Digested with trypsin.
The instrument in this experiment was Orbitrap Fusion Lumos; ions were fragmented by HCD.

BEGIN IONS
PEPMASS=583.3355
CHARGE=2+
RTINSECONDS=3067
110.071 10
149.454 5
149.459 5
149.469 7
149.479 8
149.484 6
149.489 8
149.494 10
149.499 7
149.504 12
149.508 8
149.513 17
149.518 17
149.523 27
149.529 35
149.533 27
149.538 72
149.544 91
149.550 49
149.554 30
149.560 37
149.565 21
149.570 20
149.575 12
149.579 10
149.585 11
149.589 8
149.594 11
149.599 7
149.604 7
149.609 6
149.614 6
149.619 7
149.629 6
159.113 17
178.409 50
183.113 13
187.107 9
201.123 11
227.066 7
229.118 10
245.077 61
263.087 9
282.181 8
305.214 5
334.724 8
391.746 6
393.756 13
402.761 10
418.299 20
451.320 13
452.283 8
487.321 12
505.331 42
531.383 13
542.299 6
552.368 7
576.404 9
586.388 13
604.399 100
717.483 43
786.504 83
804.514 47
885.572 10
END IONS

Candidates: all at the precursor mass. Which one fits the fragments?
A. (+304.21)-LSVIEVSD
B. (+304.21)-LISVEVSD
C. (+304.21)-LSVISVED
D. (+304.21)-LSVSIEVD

Answer: C
Matched b and y fragment ions: 4 for A, 3 for B, 6 for C and 4 for D.

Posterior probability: 0.99
Ions assigned: y2-H2O 245.077, y2 263.087, cleaved tag 305.214, b1 418.299, b2-H2O 487.321, b2 505.331, a3 576.404, b3-H2O 586.388, b3 604.399, b4 717.483, b5-H2O 786.504, b5 804.514, b6-H2O 885.572